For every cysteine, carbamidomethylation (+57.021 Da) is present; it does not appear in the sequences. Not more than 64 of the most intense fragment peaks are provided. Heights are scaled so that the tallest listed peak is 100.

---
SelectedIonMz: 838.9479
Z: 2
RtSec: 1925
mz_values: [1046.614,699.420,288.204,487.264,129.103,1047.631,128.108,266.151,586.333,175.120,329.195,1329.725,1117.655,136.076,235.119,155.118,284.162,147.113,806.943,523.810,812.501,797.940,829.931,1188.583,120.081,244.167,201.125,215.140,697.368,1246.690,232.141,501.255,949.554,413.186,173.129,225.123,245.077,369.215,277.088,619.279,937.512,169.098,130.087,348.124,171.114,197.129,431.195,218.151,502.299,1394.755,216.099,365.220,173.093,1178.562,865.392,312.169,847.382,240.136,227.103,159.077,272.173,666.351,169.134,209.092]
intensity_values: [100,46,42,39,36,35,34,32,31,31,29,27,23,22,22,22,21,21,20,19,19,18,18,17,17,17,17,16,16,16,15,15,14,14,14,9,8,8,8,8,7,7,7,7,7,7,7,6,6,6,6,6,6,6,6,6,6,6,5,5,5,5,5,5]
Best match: [+42.0106]-LQM[+15.9949]EAPHIIVGTPGR
Probability correct: 85%
PTMs: acetylation on the N-terminus and oxidation on M3 | Chemical formula: C73H121N21O22S | Calculated monoisotopic mass: 1675.8716 Da | Matched intensity: 57% | Source protein: Eukaryotic initiation factor 4A-I (EIF4A1, P60842) | Neutral mass: 1675.881 Da
Interpreted peaks:
| m/z | ion |
|---|---|
| 175.12 | y1 |
| 232.14 | y2 |
| 329.20 | y3 |
| 487.26 | y5 |
| 586.33 | y6 |
| 699.42 | y7 |
| 812.50 | y8 |
| 949.55 | y9 |
| 1046.61 | y10 |
| 523.81 | y10^2+ |
| 1117.66 | y11 |
| 1246.69 | y12 |
| 697.37 | y13^2+ |
| 284.16 | b2 |
| 431.20 | b3 |
| 865.39 | b7 |
| 312.17 | y3-NH3 |
| 1329.73 | y13-CH4SO |
| 266.15 | b2-H2O |
| 413.19 | b3-H2O |
| 847.38 | b7-H2O |
| 128.11 | a1 |
| 806.94 | precursor-CH4SO^2+ |
| 159.08 | internal-GT |
| 169.10 | internal-AP |
| 235.12 | internal-PH |
| 277.09 | internal-M[+15.9949]E |
| 348.12 | internal-M[+15.9949]EA |

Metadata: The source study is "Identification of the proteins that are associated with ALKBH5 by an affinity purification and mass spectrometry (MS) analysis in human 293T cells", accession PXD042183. The sample under study is from Homo sapiens. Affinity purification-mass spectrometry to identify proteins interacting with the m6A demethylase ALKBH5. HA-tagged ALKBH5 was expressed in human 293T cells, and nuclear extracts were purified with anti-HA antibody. Recorded for this sample: strain: HEK293T; material: nuclear extract; genotype: overexpression of HA-tagged ALKBH5; treatment: anti-HA affinity purification (bait HA-ALKBH5); medium: DMEM with 10% fetal bovine serum; extract: anti-HA immunoprecipitate, in-gel. Proteins were subjected to digestion with trypsin. Spectra were acquired by HCD fragmentation; the instrument was Q Exactive.